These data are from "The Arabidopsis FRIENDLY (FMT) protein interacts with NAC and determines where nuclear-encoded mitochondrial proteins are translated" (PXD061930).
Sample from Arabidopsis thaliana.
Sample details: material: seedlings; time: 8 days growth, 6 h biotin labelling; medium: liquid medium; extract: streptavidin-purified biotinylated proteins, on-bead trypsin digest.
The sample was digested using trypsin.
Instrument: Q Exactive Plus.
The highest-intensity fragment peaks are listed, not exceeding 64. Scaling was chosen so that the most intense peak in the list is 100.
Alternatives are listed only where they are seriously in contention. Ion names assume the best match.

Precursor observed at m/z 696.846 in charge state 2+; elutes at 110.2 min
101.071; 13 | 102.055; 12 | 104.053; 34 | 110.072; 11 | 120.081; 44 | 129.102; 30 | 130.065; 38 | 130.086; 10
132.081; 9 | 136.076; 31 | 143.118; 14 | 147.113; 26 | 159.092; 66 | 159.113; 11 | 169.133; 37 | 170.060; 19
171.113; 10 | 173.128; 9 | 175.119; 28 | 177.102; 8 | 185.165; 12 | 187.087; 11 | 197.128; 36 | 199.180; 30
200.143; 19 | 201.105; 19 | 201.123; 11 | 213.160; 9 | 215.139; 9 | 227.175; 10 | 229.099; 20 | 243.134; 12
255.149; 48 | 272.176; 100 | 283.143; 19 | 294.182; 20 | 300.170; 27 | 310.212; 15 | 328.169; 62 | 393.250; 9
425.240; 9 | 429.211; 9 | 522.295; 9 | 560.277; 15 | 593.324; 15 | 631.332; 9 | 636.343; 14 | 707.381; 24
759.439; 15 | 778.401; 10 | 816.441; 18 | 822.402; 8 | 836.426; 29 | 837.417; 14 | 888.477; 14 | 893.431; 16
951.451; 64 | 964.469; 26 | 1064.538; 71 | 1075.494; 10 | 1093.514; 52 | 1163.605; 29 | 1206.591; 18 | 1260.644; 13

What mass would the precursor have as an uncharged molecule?
1391.677 Da, i.e. (m/z − 1.00728) × 2.

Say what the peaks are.
147.113 y1; 294.182 y2; 393.250 y3; 522.295 y4; 593.324 y5; 778.401 y7; 893.431 y8; 964.469 y9; 1093.514 y10; 1206.591 y11; 300.170 b2; 429.211 b3; 129.102 y1-H2O; 130.086 y1-NH3; 1075.494 y10-H2O; 272.176 a2; 102.055 Imm-E; 120.081 Imm-F; 159.092 Imm-W

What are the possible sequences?
WLEADNAAEVFK
Certainty: very high

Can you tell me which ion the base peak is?
m/z 272.176 is labelled a2, which refers to the first 2 residues (WL), charge 1+, minus CO.